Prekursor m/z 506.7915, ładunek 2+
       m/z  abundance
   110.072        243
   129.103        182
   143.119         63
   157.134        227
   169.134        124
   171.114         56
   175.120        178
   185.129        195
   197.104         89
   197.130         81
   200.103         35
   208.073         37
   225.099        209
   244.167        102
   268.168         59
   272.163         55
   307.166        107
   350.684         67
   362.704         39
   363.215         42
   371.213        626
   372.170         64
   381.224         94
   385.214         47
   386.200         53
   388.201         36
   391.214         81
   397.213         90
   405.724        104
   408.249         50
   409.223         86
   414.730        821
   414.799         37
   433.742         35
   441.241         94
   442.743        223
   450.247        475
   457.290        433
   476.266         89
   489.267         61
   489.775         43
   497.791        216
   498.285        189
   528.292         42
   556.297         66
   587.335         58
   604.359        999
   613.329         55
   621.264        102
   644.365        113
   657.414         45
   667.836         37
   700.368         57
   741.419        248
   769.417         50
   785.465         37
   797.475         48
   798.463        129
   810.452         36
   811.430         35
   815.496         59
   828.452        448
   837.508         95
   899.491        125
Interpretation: LASHFGRPK (confidence 99%)
Modified residues: none
Molecular formula: C46H73N15O11
Calculated mass: 1011.5614 Da
Mass error: +7.0 ppm
Explained intensity: 75%
Bond coverage: 8 of 8
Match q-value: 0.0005
Protein match: Phosphoglycerate kinase (pgk, A0A8S0WDY2)
Position in protein: 57-65
Fragment assignments: {"604.359": "y5", "414.730": "y7++", "371.213": "y6++", "450.247": "y8++", "828.452": "y7", "457.290": "y4", "741.419": "y6", "110.072": "immonium H", "157.134": "a2", "497.791": "p-H2O++", "225.099": "int. SH", "185.129": "b2", "498.285": "p-NH3++", "129.103": "y1-H2O", "899.491": "y8", "307.166": "b6++", "405.724": "y7-H2O++", "244.167": "y2", "441.241": "y8-H2O++", "381.224": "a4", "197.104": "int. SH-CO", "409.223": "b4", "391.214": "b4-H2O", "556.297": "b5", "372.170": "int. SHF", "587.335": "y5-NH3", "272.163": "b3", "769.417": "b7", "385.214": "b7++", "362.704": "y6-NH3++", "810.452": "y7-H2O", "433.742": "b8++", "811.430": "y7-NH3"}

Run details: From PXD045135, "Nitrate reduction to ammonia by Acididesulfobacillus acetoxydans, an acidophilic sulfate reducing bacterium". Organism of origin: Acididesulfobacillus acetoxydans. Recorded for this sample: strain: DSM 29876; material: cells; medium: anoxic basal medium with glycerol and yeast extract; time: mid-exponential phase; treatment: sulfate as electron acceptor (20 mM sulfate). The proteins had been digested by trypsin. How were the spectra acquired? On Orbitrap Exploris 480, using HCD.